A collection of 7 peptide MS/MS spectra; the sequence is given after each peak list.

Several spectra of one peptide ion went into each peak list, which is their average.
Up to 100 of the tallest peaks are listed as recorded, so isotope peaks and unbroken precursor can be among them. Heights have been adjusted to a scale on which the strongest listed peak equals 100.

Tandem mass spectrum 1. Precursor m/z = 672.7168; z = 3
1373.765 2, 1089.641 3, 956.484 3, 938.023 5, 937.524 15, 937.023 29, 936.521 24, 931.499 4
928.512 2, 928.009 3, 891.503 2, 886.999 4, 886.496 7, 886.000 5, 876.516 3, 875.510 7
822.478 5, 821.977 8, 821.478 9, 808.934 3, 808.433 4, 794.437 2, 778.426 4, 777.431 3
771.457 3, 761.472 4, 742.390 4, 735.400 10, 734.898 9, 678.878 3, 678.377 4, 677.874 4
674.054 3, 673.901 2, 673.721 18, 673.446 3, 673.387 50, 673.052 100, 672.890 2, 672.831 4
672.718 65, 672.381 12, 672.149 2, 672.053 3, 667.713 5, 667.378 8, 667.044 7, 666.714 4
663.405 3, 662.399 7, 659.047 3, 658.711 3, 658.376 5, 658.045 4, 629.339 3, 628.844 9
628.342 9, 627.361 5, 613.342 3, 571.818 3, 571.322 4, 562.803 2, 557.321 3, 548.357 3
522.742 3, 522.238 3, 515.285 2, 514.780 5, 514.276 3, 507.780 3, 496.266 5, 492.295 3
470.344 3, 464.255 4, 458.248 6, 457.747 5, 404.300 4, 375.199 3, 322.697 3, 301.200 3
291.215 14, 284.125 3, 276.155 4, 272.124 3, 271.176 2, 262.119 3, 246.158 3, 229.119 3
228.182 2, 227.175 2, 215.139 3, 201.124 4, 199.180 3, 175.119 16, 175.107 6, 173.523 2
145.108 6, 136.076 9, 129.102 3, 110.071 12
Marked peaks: y1 +R = 175.119 | y4 +FLL = 548.357 | y5 +N = 662.399 | y6 +V = 761.472 | y7 +N = 875.510 | y9 +TL = 1089.641 | y14++ = 821.478 | y15++ +E = 886.000 | b1 +[iTRAQ4plex]-T = 246.158 | b2 +E = 375.199 | b4++ +LR = 322.697 | b7++ +PGE = 464.255 | b8++ +T = 514.780 | b9++ +L = 571.322 | b10++ +N = 628.342 | b11++ +V = 677.874 | b12++ +N = 734.898 | b13++ +F = 808.433 | y2-NH3 = 271.176 | b4-NH3 = 627.361 | b9-NH3++ = 562.803 | prec-H2O+++ = 666.714 | prec-NH3+++ = 667.044 | prec+++ = 672.718 | internal PGE = 284.125 | whole tag = 145.108 | b8++ isotope = 515.285 | b9++ isotope = 571.818 | b10++ isotope = 628.844 | b10++ 2nd isotope = 629.339 | y5 isotope = 663.405 | prec-NH3+++ isotope = 667.378 | prec-NH3+++ 2nd isotope = 667.713 | prec+++ isotope = 673.052 | prec+++ 2nd isotope = 673.387 | prec+++ 3rd isotope = 673.721 | b11++ isotope = 678.377 | b11++ 2nd isotope = 678.878 | b12++ isotope = 735.400 | b13++ isotope = 808.934 | y14++ isotope = 821.977 | y14++ 2nd isotope = 822.478 | y7 isotope = 876.516 | y15++ isotope = 886.496 | y15++ 2nd isotope = 886.999
Matches:
1. [iTRAQ4plex]-TELRPGETLNVNFLLR, confident
Explained intensity: 62%

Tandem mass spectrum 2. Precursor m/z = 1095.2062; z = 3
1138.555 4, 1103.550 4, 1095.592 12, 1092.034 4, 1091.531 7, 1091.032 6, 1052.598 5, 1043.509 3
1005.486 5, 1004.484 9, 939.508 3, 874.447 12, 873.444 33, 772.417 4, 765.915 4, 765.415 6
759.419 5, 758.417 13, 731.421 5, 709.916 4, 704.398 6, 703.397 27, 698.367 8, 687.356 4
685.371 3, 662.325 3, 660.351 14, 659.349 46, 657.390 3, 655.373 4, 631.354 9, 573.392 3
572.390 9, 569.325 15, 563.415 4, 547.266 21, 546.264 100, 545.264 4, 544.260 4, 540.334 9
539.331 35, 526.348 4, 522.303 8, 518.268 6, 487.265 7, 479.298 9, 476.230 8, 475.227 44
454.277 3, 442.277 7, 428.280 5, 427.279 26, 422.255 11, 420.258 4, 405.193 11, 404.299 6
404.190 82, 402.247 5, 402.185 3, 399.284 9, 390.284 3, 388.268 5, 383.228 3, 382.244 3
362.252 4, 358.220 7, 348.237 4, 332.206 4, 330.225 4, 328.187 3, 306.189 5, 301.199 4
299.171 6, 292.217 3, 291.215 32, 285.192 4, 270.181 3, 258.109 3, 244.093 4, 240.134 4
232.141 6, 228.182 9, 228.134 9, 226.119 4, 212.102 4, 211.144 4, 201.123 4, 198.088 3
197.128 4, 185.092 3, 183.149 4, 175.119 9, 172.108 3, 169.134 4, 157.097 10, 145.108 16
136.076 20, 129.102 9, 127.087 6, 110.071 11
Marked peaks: y1 +R = 175.119 | y4 +PLG = 442.277 | y5 +P = 539.331 | y10 = 1138.555 | y18++ = 1091.032 | b1 +[iTRAQ4plex]-S = 232.141 | b3 +GD = 404.190 | b4 +A = 475.227 | b5 +A = 546.264 | b6 +I = 659.349 | b7 +V = 758.417 | b8 +D = 873.444 | b9 +M = 1004.484 | b10 +V = 1103.550 | b13++ +PGK[iTRAQ4plex] = 765.415 | y5-NH3 = 522.303 | y6-NH3 = 685.371 | a5 = 518.268 | a6 = 631.354 | internal VP-CO = 169.134 | internal PL-CO = 183.149 | internal VP = 197.128 | internal PL = 211.144 | internal GDA = 244.093 | internal DAA = 258.109 | internal IVD = 328.187 | internal GK[iTRAQ4plex] = 330.225 | internal PGK[iTRAQ4plex] = 427.279 | internal VPGK[iTRAQ4plex] = 526.348 | internal PGK[iTRAQ4plex]PM = 655.373 | imm(Y) = 136.076 | whole tag = 145.108 | b3 isotope = 405.193 | internal PGK[iTRAQ4plex] isotope = 428.280 | b4 isotope = 476.230 | y5 isotope = 540.334 | b5 isotope = 547.266 | b6 isotope = 660.351 | b7 isotope = 759.419 | b13++ isotope = 765.915 | b8 isotope = 874.447 | b9 isotope = 1005.486 | y18++ isotope = 1091.531 | y18++ 2nd isotope = 1092.034
Matches:
1. [iTRAQ4plex]-SGDAAIVDMVPGK[iTRAQ4plex]PMC[Carbamidomethyl]VESFSDYPPLGR, confident
Explained intensity: 64%

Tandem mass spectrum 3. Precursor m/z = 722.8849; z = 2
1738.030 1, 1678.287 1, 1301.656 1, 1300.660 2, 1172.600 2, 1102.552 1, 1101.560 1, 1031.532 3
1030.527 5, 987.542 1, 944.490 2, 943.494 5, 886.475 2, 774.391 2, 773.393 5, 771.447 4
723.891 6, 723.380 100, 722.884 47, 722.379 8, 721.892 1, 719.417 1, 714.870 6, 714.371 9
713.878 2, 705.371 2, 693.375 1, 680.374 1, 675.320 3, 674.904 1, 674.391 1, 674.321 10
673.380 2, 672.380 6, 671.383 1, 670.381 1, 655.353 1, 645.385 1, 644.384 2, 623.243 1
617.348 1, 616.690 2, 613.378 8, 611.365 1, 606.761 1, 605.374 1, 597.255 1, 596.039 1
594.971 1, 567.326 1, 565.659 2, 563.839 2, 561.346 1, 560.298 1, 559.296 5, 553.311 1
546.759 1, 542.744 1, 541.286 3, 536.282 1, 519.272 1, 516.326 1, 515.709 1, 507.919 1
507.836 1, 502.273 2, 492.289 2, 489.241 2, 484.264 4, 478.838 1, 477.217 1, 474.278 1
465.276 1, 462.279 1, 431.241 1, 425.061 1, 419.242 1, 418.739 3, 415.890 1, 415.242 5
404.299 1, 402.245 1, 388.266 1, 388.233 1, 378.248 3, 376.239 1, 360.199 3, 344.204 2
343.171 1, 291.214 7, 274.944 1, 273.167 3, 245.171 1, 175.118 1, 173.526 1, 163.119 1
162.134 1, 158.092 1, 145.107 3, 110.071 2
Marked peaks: y1 +R = 175.118 | y3 +NA = 360.199 | y4 +E = 489.241 | y6 +GQ = 674.321 | y7 +V = 773.393 | y8 +L = 886.475 | y9 +G = 943.494 | y10 +S = 1030.527 | y11 +A = 1101.560 | y12 +A = 1172.600 | b1 +[iTRAQ4plex]-Q = 273.167 | b2 +A = 344.204 | b3 +A = 415.242 | b4 +S = 502.273 | b5 +G = 559.296 | b6 +L = 672.380 | b7 +V = 771.447 | y1-NH3 = 158.092 | y3-NH3 = 343.171 | b4-H2O = 484.264 | b5-H2O = 541.286 | b6-NH3 = 655.353 | a1 = 245.171 | a4 = 474.278 | a6 = 644.384 | prec-H2O++ = 713.878 | prec-NH3++ = 714.371 | prec++ = 722.884 | whole tag = 145.107 | b5 isotope = 560.298 | a6 isotope = 645.385 | b6 isotope = 673.380 | b6 2nd isotope = 674.391 | y6 isotope = 675.320 | prec-NH3++ isotope = 714.870 | y7 isotope = 774.391 | y9 isotope = 944.490 | y10 isotope = 1031.532 | y11 isotope = 1102.552
Matches:
1. [iTRAQ4plex]-QAASGLVGQENAR, confident
Explained intensity: 45%

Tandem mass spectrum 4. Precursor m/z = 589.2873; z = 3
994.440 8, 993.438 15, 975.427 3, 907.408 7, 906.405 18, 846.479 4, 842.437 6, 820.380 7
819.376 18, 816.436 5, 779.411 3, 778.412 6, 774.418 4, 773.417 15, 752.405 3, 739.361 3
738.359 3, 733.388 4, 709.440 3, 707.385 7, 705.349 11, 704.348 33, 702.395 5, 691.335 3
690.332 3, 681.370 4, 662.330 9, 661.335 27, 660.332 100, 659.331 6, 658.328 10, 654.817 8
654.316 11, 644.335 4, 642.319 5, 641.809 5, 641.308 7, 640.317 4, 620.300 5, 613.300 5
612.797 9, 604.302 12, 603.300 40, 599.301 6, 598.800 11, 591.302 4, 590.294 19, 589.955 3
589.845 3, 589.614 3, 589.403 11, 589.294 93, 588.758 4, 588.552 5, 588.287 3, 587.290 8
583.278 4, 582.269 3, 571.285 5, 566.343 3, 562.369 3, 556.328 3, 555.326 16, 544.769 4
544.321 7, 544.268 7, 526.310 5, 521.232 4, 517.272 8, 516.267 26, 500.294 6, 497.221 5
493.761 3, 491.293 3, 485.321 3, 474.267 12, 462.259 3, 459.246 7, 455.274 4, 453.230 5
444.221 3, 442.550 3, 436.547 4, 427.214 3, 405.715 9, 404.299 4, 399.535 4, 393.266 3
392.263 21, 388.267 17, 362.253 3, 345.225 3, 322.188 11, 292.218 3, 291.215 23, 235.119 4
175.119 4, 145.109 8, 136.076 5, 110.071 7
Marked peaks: y1 +R = 175.119 | y2 +F = 322.188 | y3 +H = 459.246 | y4 +G = 516.267 | y5 +S = 603.300 | y6 +T = 704.348 | y7 +D = 819.376 | y8 +S = 906.405 | y9 +S = 993.438 | y9++ = 497.221 | b2 +[iTRAQ4plex]-SL = 345.225 | b3 +E = 474.267 | b5 +DA = 660.332 | b6 +L = 773.417 | y9-H2O = 975.427 | b4-H2O = 571.285 | b5-H2O = 642.319 | b7-H2O = 842.437 | prec-H2O+++ = 583.278 | prec+++ = 589.294 | imm(H) = 110.071 | whole tag = 145.109 | y4 isotope = 517.272 | y5 isotope = 604.302 | b5 isotope = 661.335 | b5 2nd isotope = 662.330 | y6 isotope = 705.349 | b6 isotope = 774.418 | y7 isotope = 820.380 | y8 isotope = 907.408 | y9 isotope = 994.440
Matches:
1. [iTRAQ4plex]-SLEDALSSDTSGHFR, confident
Explained intensity: 57%

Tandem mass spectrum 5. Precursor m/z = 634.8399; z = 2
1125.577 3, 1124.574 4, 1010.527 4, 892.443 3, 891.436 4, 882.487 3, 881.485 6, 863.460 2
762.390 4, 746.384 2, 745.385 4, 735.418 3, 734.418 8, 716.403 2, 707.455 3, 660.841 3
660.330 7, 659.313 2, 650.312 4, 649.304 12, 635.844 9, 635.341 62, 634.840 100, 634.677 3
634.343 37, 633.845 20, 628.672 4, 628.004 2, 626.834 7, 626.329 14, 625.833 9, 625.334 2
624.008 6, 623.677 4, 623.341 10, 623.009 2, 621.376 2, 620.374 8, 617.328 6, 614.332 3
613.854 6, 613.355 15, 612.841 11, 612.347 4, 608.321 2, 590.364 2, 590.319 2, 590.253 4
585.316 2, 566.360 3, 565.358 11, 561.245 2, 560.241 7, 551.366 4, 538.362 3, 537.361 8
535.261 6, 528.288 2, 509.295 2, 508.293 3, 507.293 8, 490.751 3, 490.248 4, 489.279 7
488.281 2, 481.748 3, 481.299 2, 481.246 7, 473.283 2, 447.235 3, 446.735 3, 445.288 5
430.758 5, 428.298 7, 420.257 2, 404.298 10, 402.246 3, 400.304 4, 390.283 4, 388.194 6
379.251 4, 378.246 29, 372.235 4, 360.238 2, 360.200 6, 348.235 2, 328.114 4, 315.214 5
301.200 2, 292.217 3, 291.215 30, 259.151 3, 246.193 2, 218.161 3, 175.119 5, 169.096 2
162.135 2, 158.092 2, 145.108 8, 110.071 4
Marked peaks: y1 +K[iTRAQ4plex] = 291.215 | y2 +S = 378.246 | y3 +E = 507.293 | y4 +L = 620.374 | y5 +N = 734.418 | y6 +F = 881.485 | y7 +E = 1010.527 | b1 +[iTRAQ4plex]-N = 259.151 | b2 +E = 388.194 | b3 +F = 535.261 | b4 +N = 649.304 | b5 +L = 762.390 | b6 +E = 891.436 | y2-H2O = 360.238 | y3-H2O = 489.279 | y5-H2O = 716.403 | a2 = 360.200 | prec-H2O++ = 625.833 | prec-NH3++ = 626.329 | prec++ = 634.840 | whole tag = 145.108 | y1 isotope = 292.217 | y2 isotope = 379.251 | y3 isotope = 508.293 | y4 isotope = 621.376 | prec-NH3++ isotope = 626.834 | prec++ isotope = 635.341 | prec++ 2nd isotope = 635.844 | b4 isotope = 650.312 | y5 isotope = 735.418 | y6 isotope = 882.487 | b6 isotope = 892.443
Matches:
1. [iTRAQ4plex]-NEFNLESK[iTRAQ4plex], confident
Explained intensity: 54%

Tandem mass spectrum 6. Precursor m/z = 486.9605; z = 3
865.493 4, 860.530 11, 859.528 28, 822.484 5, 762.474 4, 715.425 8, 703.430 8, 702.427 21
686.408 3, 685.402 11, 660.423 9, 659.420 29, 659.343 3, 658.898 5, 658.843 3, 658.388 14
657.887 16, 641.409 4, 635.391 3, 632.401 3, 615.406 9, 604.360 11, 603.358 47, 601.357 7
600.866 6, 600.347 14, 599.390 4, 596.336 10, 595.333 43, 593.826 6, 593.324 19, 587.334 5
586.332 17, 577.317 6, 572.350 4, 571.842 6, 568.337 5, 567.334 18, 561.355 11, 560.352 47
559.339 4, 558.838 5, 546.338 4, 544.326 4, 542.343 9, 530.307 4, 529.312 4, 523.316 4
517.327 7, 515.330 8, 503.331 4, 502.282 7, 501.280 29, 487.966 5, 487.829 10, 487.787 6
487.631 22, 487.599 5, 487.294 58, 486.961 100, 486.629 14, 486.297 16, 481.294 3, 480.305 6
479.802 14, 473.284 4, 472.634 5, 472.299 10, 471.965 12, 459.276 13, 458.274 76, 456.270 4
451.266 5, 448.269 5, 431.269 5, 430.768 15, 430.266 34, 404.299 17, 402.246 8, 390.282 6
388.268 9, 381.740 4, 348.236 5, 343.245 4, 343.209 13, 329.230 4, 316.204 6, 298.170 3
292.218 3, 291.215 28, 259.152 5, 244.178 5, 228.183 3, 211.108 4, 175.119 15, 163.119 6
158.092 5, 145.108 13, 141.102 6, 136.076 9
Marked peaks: y1 +R = 175.119 | y3 +PA = 343.209 | y4 +K[iTRAQ4plex] = 615.406 | y5 +F = 762.474 | y5++ = 381.740 | y6 +P = 859.528 | y6++ = 430.266 | y7++ +V = 479.802 | y8++ +E = 544.326 | y9++ +I = 600.866 | b1 +[iTRAQ4plex]-N = 259.152 | b3 +IE = 501.280 | b4 +V = 600.347 | b7++ +PFK[iTRAQ4plex] = 558.838 | y1-NH3 = 158.092 | a3 = 473.284 | a4 = 572.350 | prec+++ = 486.961 | internal PFK[iTRAQ4plex] = 517.327 | whole tag = 145.108 | y6++ isotope = 430.768 | y6++ 2nd isotope = 431.269 | y7++ isotope = 480.305 | prec+++ isotope = 487.294 | prec+++ 2nd isotope = 487.631 | prec+++ 3rd isotope = 487.966 | b3 isotope = 502.282 | b7++ isotope = 559.339 | y9++ isotope = 601.357 | y6 isotope = 860.530
Matches:
1. [iTRAQ4plex]-NIEVPFK[iTRAQ4plex]PAR, confident
Explained intensity: 38%

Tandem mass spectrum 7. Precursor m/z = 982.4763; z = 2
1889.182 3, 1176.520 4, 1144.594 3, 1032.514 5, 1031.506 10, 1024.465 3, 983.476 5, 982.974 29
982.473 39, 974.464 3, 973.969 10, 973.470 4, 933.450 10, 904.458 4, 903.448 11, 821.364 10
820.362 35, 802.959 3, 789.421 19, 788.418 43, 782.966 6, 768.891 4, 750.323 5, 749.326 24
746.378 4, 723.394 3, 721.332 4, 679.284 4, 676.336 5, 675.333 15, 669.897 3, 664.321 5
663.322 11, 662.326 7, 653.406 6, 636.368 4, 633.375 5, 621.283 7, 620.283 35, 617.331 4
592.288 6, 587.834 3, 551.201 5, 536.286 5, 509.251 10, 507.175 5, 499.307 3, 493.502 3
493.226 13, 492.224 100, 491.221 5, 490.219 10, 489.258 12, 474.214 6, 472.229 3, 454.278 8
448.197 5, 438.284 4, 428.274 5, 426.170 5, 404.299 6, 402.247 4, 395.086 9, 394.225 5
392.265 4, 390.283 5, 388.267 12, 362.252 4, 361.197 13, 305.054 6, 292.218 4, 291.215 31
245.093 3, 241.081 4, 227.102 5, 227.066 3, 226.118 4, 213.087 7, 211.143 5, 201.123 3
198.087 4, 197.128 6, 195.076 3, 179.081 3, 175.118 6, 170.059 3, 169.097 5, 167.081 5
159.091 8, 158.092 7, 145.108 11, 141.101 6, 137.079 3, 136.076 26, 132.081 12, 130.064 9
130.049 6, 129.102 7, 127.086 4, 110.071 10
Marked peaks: y1 +R = 175.118 | y2 +W = 361.197 | y3 +Q = 489.258 | y4 +W = 675.333 | y5 +L = 788.418 | y6 +D = 903.448 | y7 +Q = 1031.506 | y8 +I = 1144.594 | b3 +[iTRAQ4plex]-MTD = 492.224 | b4 +Q = 620.283 | b5 +E = 749.326 | b6 +A = 820.362 | b7 +I = 933.450 | b9 +QD = 1176.520 | y1-NH3 = 158.092 | y3-NH3 = 472.229 | b3-H2O = 474.214 | a4 = 592.288 | a5 = 721.332 | prec-H2O++ = 973.470 | prec-NH3++ = 973.969 | prec++ = 982.473 | imm(W) = 159.091 | whole tag = 145.108 | b3 isotope = 493.226 | b4 isotope = 621.283 | y4 isotope = 676.336 | b5 isotope = 750.323 | y5 isotope = 789.421 | b6 isotope = 821.364 | y6 isotope = 904.458 | prec-NH3++ isotope = 974.464 | prec++ isotope = 982.974 | prec++ 2nd isotope = 983.476 | y7 isotope = 1032.514
Matches:
1. [iTRAQ4plex]-MTDQEAIQDLWQWR, confident
Explained intensity: 58%

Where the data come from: The specimen is from Plasmodium falciparum. Fragmented by HCD.